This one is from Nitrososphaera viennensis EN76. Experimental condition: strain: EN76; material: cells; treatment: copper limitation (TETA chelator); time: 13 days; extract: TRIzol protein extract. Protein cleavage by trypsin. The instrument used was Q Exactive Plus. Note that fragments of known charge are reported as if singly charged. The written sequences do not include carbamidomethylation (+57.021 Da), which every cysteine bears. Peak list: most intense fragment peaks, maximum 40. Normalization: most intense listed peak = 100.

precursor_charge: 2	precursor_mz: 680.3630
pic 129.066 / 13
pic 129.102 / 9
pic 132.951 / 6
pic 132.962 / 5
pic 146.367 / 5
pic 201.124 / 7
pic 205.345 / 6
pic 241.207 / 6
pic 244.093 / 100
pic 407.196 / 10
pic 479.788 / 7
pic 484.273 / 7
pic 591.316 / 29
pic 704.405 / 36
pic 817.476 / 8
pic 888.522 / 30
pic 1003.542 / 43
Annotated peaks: y3 +MEK = 407.196 | y5 +AL = 591.316 | y6 +L = 704.405 | y7 +L = 817.476 | y8 +A = 888.522 | y9 +D = 1003.542 | b2 +AG = 129.066 | b3 +D = 244.093 | y1-H2O = 129.102
Proposed peptides:
1. AGDLDALLALMEK | 99%
Modified residues: none | Calculated mass: 1358.7116 Da | Precursor mass error: -0.1 ppm | Share of listed intensity explained: 85% | Precursor neutral mass: 1358.711 Da | Order not shown by the fragments: A1-G2, A9-L10, M11-K13